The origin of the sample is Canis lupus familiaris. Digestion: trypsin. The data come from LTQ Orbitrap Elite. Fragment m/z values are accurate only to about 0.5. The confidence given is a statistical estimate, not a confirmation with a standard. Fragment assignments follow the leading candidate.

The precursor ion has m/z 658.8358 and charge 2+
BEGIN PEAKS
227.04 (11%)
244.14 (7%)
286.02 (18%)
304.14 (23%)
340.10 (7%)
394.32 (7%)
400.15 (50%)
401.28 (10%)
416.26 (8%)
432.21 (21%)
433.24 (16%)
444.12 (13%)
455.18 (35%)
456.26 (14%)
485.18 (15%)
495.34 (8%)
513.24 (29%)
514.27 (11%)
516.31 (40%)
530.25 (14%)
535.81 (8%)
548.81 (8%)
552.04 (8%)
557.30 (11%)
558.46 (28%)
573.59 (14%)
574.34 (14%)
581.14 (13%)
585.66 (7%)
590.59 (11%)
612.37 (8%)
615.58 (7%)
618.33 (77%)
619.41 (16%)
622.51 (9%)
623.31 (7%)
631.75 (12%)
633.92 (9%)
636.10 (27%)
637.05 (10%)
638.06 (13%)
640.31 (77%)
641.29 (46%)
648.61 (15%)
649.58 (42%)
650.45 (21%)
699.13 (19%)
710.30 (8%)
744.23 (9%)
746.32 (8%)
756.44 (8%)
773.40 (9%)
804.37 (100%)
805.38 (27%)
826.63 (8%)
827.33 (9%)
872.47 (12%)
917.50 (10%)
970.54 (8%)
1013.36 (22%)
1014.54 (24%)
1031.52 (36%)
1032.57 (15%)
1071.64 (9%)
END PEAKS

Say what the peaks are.
286.02 -> b2; 304.14 -> y2; 400.15 -> b3; 401.28 -> b3 isotope; 416.26 -> y3-17; 485.18 -> a4; 495.34 -> b4-18; 513.24 -> b4; 514.27 -> b4 isotope; 516.31 -> y8^2; 618.33 -> y5; 619.41 -> y5 isotope; 649.58 -> parent-18^2; 756.44 -> b6; 804.37 -> y6; 805.38 -> y6 isotope; 917.50 -> y7; 1031.52 -> y8; 1032.57 -> y8 isotope

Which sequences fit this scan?
#1 (+57.02)-LDNIWGKEER, 85%
#2 something unlisted, 15%